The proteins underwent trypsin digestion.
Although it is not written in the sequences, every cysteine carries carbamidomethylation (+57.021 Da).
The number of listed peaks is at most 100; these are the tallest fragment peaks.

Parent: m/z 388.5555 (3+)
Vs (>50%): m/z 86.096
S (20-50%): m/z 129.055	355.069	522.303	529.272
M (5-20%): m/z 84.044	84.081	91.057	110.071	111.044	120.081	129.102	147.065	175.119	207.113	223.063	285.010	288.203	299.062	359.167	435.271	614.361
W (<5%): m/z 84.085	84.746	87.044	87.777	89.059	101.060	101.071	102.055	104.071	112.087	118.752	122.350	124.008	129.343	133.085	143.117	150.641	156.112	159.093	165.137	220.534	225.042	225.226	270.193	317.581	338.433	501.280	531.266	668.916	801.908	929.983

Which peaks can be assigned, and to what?
86.096 = Imm-L/I; 112.087 = Imm-R-NH3; 120.081 = Imm-F; 175.119 = y1; 270.193 = y2-H2O; 288.203 = y2; 359.167 = b3; 435.271 = y3; 501.280 = a5; 522.303 = y4; 529.272 = b5

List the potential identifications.
SRDLGISFLR (99%)

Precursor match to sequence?
The deviation from the calculated m/z of 388.5559 is -1.0 ppm.

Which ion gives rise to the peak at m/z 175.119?
Peak at m/z 175.119, assigned y1: the last residue (R), charge 1+.